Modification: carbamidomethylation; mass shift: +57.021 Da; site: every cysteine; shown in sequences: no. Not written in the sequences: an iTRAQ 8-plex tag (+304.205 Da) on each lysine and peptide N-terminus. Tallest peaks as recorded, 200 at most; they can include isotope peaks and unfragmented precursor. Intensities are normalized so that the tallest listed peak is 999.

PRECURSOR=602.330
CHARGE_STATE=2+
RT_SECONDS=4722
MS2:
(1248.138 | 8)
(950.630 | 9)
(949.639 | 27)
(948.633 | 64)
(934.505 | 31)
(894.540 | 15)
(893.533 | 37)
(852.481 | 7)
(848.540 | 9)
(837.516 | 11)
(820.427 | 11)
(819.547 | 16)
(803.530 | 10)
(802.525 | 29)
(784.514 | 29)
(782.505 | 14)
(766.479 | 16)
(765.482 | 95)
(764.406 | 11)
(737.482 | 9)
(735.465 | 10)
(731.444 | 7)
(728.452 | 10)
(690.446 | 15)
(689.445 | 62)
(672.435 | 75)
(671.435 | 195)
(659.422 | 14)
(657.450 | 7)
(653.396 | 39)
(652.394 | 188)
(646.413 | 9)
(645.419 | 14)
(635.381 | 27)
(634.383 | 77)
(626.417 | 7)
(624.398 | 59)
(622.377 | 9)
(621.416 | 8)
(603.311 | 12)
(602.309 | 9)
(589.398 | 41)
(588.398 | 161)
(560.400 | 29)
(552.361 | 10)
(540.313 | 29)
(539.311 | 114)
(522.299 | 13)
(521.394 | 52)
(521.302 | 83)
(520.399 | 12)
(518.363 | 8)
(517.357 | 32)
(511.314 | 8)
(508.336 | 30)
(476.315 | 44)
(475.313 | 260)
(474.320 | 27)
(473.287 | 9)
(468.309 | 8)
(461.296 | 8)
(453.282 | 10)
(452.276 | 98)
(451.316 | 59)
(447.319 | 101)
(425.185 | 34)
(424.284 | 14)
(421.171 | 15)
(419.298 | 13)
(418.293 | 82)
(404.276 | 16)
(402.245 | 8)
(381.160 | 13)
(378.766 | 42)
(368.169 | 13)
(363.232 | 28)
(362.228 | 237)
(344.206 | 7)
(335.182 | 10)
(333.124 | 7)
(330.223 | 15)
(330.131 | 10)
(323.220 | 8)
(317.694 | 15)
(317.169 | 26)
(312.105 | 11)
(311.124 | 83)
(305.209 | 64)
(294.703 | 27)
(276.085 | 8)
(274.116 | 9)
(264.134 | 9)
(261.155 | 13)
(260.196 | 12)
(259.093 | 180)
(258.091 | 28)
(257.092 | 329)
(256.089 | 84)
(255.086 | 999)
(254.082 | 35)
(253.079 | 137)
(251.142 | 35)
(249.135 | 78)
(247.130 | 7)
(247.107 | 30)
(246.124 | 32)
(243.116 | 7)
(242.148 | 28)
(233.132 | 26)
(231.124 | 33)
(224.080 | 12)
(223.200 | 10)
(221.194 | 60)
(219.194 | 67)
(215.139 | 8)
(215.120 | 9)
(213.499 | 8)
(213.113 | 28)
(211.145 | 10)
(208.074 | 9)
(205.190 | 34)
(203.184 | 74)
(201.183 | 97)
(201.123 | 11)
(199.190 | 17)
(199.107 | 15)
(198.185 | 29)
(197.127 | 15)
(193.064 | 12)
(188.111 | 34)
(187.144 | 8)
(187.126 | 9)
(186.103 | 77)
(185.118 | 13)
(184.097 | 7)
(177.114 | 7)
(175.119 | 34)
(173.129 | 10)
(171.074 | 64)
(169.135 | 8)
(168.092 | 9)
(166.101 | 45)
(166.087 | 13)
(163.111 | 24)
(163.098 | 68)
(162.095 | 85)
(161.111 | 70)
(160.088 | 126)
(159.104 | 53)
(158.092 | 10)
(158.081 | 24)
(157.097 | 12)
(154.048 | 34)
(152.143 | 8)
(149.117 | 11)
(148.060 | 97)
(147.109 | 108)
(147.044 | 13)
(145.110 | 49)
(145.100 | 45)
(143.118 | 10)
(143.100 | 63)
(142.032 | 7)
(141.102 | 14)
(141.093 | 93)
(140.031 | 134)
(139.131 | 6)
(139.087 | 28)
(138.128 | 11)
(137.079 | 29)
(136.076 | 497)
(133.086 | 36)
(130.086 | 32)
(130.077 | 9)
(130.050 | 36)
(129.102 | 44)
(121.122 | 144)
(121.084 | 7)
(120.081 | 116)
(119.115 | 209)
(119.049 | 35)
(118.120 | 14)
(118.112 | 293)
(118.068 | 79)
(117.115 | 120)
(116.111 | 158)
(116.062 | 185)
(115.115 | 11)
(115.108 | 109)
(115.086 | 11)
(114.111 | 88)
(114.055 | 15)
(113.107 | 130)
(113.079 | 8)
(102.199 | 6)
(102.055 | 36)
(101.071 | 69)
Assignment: FSLLQYE, probability 0.98
Protein match: Adenine phosphoribosyltransferase (APRT, P07741) | Position in protein: 174-180 | Organism: Homo sapiens | Measured neutral mass: 1202.645 Da | Termini: one end was not made by the enzyme | Stretches of unproven order: none
Assignments: {"148.060": "y_1", "311.124": "y_2", "452.276": "b_1", "539.311": "b_2", "652.394": "b_3", "765.482": "b_4", "893.533": "b_5", "130.050": "y_1-H2O", "421.171": "y_3-H2O", "521.302": "b_2-H2O", "634.383": "b_3-H2O", "424.284": "a_1", "511.314": "a_2", "624.398": "a_3", "737.482": "a_4", "101.071": "imm Q", "102.055": "imm E", "136.076": "imm Y", "305.209": "intact tag", "113.107": "reporter ion", "114.111": "reporter ion", "115.108": "reporter ion", "115.115": "reporter ion", "116.111": "reporter ion", "117.115": "reporter ion", "118.112": "reporter ion", "118.120": "reporter ion", "119.115": "reporter ion", "121.122": "reporter ion", "137.079": "imm Y+i", "453.282": "b_1+i", "540.313": "b_2+i", "635.381": "b_3-H2O+i", "653.396": "b_3+i", "766.479": "b_4+i", "894.540": "b_5+i"}

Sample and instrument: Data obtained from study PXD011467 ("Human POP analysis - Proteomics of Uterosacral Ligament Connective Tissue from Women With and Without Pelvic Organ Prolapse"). Sample organism: Homo sapiens. The sample: material: uterosacral ligament connective tissue. Proteins were proteolysed with trypsin. Instrument | Q Exactive.